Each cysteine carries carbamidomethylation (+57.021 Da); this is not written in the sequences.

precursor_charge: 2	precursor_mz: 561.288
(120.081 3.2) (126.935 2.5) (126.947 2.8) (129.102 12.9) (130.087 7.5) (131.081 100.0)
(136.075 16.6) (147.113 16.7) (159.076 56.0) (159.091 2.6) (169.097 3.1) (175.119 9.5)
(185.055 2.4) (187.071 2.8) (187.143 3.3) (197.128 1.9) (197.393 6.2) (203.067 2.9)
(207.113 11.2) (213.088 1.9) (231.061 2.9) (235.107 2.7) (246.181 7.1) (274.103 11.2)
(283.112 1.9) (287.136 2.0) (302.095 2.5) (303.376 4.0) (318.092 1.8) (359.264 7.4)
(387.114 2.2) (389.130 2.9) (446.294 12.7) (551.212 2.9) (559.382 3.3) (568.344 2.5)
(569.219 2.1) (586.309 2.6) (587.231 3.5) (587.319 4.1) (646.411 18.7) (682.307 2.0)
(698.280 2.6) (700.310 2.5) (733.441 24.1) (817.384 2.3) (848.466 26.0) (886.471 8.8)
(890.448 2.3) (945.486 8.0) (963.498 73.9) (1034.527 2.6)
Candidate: SADDSSLSLVK 99%
Modifications: none; Intensity explained: 78%; Cleavages seen: 10 of 10; From protein: Dolichyl-diphosphooligosaccharide--protein glycosyltransferase 48 kDa subunit (ddost, A0A2B4SLH7); Organism: Stylophora pistillata; Precursor neutral mass: 1120.561 Da
Annotated peaks: 147.113 [y1 +K]; 246.181 [y2 +V]; 359.264 [y3 +L]; 446.294 [y4 +S]; 559.382 [y5 +L]; 646.411 [y6 +S]; 733.441 [y7 +S]; 848.466 [y8 +D]; 963.498 [y9 +D]; 1034.527 [y10 +A]; 159.076 [b2 +SA]; 274.103 [b3 +D]; 389.130 [b4 +D]; 129.102 [y1-H2O]; 130.087 [y1-NH3]; 945.486 [y9-H2O]; 131.081 [a2]; 185.055 [int(DS-H2O)]; 187.071 [int(AD)]; 203.067 [int(DS)]; 231.061 [int(DD)]; 302.095 [int(ADD)]; 318.092 [int(DDS)]

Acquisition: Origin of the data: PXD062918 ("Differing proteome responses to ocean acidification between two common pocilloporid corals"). The origin of the sample is Stylophora pistillata. Tissue lysed in 5% SDS buffer with grinding and sonication, reduced (DTT), alkylated (IAA), ethanol-precipitated, digested with trypsin, C18 SPE desalted; label-free LC-MS/MS on Q Exactive HF (P. damicornis) and Orbitrap Fusion Lumos. The sample: material: whole body tissue; treatment: seawater pCO2 ~940 ppm; time: 62 days; medium: seawater at 28 C; method: Q Exactive HF, label-free. The digesting enzyme was trypsin. Which fragmentation method? HCD.